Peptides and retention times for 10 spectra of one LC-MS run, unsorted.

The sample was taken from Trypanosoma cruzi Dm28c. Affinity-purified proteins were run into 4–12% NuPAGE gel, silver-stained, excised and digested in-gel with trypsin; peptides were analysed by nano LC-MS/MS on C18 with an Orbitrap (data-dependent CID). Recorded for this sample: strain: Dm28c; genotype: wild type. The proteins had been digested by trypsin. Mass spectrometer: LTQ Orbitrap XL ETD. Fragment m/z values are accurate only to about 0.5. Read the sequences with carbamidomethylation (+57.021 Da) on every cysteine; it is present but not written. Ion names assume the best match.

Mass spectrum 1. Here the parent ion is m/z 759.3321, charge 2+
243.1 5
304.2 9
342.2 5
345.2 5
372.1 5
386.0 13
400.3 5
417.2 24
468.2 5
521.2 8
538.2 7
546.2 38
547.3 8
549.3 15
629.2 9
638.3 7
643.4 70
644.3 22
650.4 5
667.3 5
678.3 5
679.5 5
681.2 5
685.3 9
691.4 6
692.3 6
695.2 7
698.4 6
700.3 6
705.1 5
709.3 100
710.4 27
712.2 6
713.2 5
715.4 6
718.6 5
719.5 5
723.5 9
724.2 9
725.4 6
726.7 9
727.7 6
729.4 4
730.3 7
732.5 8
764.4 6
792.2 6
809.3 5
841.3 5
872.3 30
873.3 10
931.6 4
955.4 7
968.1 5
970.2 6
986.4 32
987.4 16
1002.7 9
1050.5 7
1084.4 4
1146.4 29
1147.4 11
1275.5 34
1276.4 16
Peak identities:
- y5, 709.3
- y4, 546.2
- y9, 1275.5
- y7, 986.4
- y6, 872.3
- y8, 1146.4
- y5 iso1, 710.4
- y3, 417.2
- y9 iso1, 1276.4
- y7 iso1, 987.4
- y8 iso1, 1147.4
- y6 iso1, 873.3
- b5-NH3, 629.2
- y2, 304.2
- y4 iso1, 547.3
- y9^2+, 638.3
- b7-NH3, 955.4
- b6-NH3, 792.2
- y5-NH3, 692.3
- y5-H2O, 691.4
- b2, 243.1
- b3, 372.1
- b6, 809.3
- b8-NH3, 1084.4
Best hit: LEECNYYELER
Assignment confidence: almost certain
Other possibilities: none
RT: 44.2 min

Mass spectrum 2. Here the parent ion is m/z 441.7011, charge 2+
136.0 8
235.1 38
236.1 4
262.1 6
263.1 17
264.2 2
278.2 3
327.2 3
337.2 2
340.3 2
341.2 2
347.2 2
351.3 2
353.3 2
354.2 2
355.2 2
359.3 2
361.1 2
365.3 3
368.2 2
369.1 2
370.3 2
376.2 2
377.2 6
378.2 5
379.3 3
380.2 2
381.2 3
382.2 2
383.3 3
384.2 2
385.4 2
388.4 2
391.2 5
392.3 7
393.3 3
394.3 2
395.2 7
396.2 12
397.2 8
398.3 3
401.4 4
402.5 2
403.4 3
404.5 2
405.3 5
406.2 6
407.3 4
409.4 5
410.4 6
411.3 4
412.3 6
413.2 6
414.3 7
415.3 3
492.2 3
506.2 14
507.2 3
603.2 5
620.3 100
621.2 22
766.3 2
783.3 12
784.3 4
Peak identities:
- y5, 620.3
- a2, 235.1
- b2, 263.1
- y4, 506.2
- y6, 783.3
- imm(Y), 136.0
- b3, 377.2
- y2, 262.1
- y3, 391.2
- y6 iso1, 784.3
- b4, 492.2
- y4 iso1, 507.2
Best hit: VYNDESR
Assignment confidence: almost certain
Other possibilities: none
RT: 20.4 min

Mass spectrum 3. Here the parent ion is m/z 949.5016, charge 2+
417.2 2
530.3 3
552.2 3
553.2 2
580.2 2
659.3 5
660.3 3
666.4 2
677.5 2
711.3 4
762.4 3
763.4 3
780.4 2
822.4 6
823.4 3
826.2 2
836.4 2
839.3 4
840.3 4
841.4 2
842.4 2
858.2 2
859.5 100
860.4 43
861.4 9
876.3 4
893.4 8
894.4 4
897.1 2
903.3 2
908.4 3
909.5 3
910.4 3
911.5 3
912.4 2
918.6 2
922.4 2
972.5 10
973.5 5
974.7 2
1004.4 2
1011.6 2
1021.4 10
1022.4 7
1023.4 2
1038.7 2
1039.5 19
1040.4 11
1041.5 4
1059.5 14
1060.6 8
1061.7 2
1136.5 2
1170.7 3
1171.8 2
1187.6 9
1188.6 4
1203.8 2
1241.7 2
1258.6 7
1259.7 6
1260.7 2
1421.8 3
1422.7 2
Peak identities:
- y7, 859.5
- y7 iso1, 860.4
- b9, 1039.5
- y9, 1059.5
- b9 iso1, 1040.4
- y8, 972.5
- b9-H2O, 1021.4
- y10, 1187.6
- y9 iso1, 1060.6
- y11, 1258.6
- y11 iso1, 1259.7
- b7-NH3, 822.4
- y8 iso1, 973.5
- y10 iso1, 1188.6
- b7, 839.3
- b8-NH3, 909.5
- y10-NH3, 1170.7
- b7-NH3 iso1, 823.4
- y9^2+, 530.3
- y12, 1421.8
- b8-H2O, 908.4
- y4, 552.2
- y6, 762.4
- y7-NH3, 842.4
- y12 iso1, 1422.7
- y10-NH3 iso1, 1171.8
- b10, 1136.5
Best hit: YALEYAQSLPPLYEIK
Assignment confidence: almost certain
Other possibilities: none
RT: 63.8 min

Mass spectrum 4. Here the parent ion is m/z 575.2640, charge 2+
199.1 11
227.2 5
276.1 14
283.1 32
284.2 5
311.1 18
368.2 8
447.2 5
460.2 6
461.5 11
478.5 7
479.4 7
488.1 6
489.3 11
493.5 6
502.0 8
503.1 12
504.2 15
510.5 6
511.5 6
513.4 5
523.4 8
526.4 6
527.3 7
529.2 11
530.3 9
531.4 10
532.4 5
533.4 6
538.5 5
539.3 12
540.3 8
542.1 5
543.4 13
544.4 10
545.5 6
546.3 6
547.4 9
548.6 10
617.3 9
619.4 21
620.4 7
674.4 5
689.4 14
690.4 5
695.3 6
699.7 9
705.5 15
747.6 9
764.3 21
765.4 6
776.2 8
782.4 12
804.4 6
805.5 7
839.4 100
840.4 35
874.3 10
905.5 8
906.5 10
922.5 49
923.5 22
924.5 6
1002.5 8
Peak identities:
- y7, 839.4
- y7 iso1, 840.4
- a2, 283.1
- y5, 619.4
- y6-H2O, 764.3
- b2, 311.1
- y4, 504.2
- y2, 276.1
- y6, 782.4
- b7, 874.3
- y8^2+, 502.0
- b3, 368.2
- y8, 1002.5
- y5 iso1, 620.4
Best hit: FYGYDLDTR
Assignment confidence: almost certain
Other possibilities: none
RT: 48.3 min

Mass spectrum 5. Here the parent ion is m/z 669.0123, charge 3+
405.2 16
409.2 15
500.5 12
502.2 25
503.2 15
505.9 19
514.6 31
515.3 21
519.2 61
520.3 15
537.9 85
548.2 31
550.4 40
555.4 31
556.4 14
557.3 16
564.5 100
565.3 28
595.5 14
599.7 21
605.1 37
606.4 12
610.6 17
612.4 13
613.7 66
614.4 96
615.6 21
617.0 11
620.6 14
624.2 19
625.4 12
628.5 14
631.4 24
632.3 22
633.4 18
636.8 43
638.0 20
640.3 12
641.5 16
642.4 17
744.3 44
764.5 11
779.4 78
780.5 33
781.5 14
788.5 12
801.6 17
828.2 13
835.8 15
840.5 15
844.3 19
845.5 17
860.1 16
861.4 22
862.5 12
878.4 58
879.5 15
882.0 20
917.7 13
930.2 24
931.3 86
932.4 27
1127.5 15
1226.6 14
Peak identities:
- b11^2+, 564.5
- b9, 931.3
- y10^2+, 537.9
- y7, 779.4
- b12^2+, 613.7
- y5, 519.2
- y8, 878.4
- b14^2+, 744.3
- y7 iso1, 780.5
- b10^2+, 514.6
- b11-H2O^2+, 555.4
- b9 iso1, 932.4
- y5-NH3, 502.2
- b18^2+, 930.2
- b5, 515.3
- b16^2+ or y16-H2O^2+, 844.3
- b10-H2O^2+, 505.9
- y4, 405.2
- y8 iso1, 879.5
- b11, 1127.5
- y5 iso1, 520.3
- b12, 1226.6
Best hit: ISVSKDDDAPVVLFNSGNK
Assignment confidence: almost certain
Other possibilities: none
RT: 48.5 min

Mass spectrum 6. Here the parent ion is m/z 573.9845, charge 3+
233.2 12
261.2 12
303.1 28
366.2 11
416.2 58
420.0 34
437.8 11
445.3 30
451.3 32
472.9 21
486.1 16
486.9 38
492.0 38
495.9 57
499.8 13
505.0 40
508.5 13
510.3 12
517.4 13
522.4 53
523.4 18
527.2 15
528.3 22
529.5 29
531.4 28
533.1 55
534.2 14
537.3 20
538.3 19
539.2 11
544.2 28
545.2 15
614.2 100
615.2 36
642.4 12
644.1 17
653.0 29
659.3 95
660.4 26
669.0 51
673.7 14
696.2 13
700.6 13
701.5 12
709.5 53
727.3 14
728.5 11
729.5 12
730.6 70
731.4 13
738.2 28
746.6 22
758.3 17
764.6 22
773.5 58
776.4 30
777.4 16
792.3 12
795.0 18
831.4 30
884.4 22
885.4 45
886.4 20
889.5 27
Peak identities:
- y5, 659.3
- y3, 416.2
- b14^2+, 773.5
- b9^2+, 495.9
- b13^2+, 709.5
- b10-H2O^2+, 522.4
- b9-H2O^2+, 486.9
- b7, 776.4
- b8^2+, 445.3
- y7, 831.4
- y9^2+, 529.5
- b12^2+, 653.0
- y2, 303.1
- y4, 544.2
- b10^2+, 531.4
- b8, 889.5
- y5 iso1, 660.4
- y13^2+, 746.6
- y8^2+, 472.9
- b7 iso1, 777.4
- y4-NH3, 527.2
- b3, 366.2
Best hit: DLHPLSILTADQLQR
Assignment confidence: almost certain
Other possibilities: none
RT: 59.4 min

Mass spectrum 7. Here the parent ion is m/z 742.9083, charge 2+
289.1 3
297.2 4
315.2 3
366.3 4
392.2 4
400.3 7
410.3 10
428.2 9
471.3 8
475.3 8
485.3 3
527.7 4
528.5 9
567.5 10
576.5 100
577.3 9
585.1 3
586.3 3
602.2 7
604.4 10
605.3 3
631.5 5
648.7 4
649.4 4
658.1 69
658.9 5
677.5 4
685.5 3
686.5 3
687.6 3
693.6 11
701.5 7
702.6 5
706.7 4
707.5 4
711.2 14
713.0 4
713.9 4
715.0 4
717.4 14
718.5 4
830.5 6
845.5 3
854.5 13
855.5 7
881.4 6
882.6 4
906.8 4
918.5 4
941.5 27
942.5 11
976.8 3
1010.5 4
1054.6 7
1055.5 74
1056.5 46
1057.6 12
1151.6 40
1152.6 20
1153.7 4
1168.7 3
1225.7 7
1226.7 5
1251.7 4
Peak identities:
- y11^2+, 576.5
- y12^2+, 658.1
- y11, 1151.6
- y9, 941.5
- y11 iso1, 1152.6
- y7, 717.4
- y8, 854.5
- y9 iso1, 942.5
- y13^2+, 693.6
- y6, 604.4
- y11-H2O^2+, 567.5
- y8^2+, 428.2
- y9^2+, 471.3
- y5, 475.3
- y10, 1054.6
- y4-H2O, 400.3
- y8 iso1, 855.5
- b8, 881.4
- b6, 631.5
- b9, 1010.5
- b12, 1251.7
- y7 iso1, 718.5
- y10^2+, 527.7
- y6 iso1, 605.3
Best hit: VAYPLSHIEGALSK
Assignment confidence: almost certain
Other possibilities: none
RT: 47.8 min

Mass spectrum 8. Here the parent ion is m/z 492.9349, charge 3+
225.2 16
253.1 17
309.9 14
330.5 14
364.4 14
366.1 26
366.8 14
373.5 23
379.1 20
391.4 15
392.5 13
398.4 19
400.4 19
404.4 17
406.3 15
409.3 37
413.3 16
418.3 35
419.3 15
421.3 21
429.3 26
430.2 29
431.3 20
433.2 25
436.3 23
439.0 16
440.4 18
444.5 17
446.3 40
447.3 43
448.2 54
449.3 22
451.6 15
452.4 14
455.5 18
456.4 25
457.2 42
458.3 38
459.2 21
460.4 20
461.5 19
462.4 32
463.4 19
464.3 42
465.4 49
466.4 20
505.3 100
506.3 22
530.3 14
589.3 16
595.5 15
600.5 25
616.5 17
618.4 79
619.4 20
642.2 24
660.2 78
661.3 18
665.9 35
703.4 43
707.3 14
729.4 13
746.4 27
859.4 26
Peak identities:
- y5, 505.3
- y6, 618.4
- y13^2+, 660.2
- y8^2+, 409.3
- b14^2+, 665.9
- y4, 418.3
- b9^2+, 430.2
- y7, 746.4
- b9, 859.4
- b8^2+, 366.1
- y5 iso1, 506.3
- y6 iso1, 619.4
- b6, 589.3
- y12^2+, 595.5
- y6^2+, 309.9
- b11^2+, 530.3
Best hit: SAETSLAAQLSSALK
Assignment confidence: almost certain
Other possibilities: none
RT: 58.3 min

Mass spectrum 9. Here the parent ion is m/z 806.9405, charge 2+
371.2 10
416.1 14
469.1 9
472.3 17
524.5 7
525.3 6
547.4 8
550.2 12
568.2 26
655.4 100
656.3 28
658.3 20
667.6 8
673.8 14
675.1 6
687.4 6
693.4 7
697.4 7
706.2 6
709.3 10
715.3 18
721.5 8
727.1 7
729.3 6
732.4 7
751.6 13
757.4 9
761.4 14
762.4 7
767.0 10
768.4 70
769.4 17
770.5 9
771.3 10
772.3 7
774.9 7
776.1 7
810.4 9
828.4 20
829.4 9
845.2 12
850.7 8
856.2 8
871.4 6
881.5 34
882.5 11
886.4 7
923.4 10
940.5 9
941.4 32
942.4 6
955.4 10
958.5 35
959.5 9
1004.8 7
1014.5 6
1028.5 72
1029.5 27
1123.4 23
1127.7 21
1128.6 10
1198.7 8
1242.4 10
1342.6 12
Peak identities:
- y5, 655.4
- y8, 1028.5
- y6, 768.4
- b10, 958.5
- y7, 881.5
- b10-NH3, 941.4
- y5 iso1, 656.3
- y8 iso1, 1029.5
- b7-NH3, 568.2
- y9, 1127.7
- b9-NH3, 828.4
- b8-NH3, 715.3
- y6 iso1, 769.4
- y12, 1342.6
- y7 iso1, 882.5
- y9 iso1, 1128.6
- b10-H2O, 940.5
- b6-NH3, 469.1
- b10 iso1, 959.5
- b9-NH3 iso1, 829.4
- y13^2+, 721.5
- y10, 1198.7
- b8, 732.4
- b10-NH3 iso1, 942.4
Best hit: GNVGSAVFLLPTFYK
Assignment confidence: almost certain
Other possibilities: none
RT: 67.8 min

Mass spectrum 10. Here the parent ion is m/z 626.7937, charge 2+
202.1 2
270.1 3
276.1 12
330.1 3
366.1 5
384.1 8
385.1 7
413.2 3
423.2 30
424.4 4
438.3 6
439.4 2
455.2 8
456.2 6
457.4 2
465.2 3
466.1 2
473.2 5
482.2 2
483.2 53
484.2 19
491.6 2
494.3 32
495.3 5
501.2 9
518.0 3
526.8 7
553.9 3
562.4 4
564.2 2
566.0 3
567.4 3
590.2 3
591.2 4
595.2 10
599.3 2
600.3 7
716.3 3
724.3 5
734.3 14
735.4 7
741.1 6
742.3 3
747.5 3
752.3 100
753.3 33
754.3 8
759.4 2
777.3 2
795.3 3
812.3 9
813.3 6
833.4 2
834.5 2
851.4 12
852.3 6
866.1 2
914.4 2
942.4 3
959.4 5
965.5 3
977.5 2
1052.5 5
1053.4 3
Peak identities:
- y6, 752.3
- y8^2+ or b5-H2O, 483.2
- y6 iso1, 753.3
- y4, 494.3
- y3, 423.2
- y6-H2O, 734.3
- y7, 851.4
- y2, 276.1
- b5, 501.2
- b8-H2O, 812.3
- b4-H2O, 384.1
- y7 iso1, 852.3
- y4 iso1, 495.3
- y9, 1052.5
- a5, 473.2
- b9-H2O, 959.4
- y3 iso1, 424.4
- y9 iso1, 1053.4
- y8, 965.5
- b3-H2O, 270.1
- b9, 977.5
- b7, 759.4
- y7-H2O, 833.4
Best hit: EASNVEEAFTR
Assignment confidence: almost certain
Other possibilities: none
RT: 40.2 min